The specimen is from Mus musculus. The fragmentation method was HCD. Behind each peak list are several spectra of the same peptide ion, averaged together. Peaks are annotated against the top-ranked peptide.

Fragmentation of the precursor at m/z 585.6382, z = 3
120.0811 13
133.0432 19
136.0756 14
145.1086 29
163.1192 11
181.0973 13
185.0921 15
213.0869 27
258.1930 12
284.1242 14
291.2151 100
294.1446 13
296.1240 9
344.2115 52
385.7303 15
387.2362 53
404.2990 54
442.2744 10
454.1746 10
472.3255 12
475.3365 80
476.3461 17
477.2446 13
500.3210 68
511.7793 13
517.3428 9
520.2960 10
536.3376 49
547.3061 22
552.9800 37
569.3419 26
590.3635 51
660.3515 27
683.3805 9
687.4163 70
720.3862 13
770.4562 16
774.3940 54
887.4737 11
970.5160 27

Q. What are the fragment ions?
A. 291.2151 [y1], 404.2990 [y2], 475.3365 [y3], 590.3635 [y4], 687.4163 [y5], 344.2115 [y5++], 258.1930 [b1], 387.2362 [b2], 500.3210 [b3], 660.3515 [b4], 774.3940 [b5], 887.4737 [b6], 770.4562 [y6-H3PO4], 385.7303 [y6-H3PO4++], 442.2744 [y7-H3PO4++], 970.5160 [b7-H3PO4], 472.3255 [a3], 552.9800 [p-H3PO4+++], 185.0921 [internal-PD-CO], 213.0869 [internal-PD], 284.1242 [internal-PDA], 133.0432 [imm(C(cam))], 145.1086 [intact tag], 476.3461 [y3 isotope]

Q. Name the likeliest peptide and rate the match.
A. (itraq4)-LEIC(cam)NLT(ph)PDALK(itraq4) [near certain, 99%]

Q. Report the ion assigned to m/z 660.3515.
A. The annotation at m/z 660.3515 is b4, which stands for the first 4 residues (LEIC), charge 1+.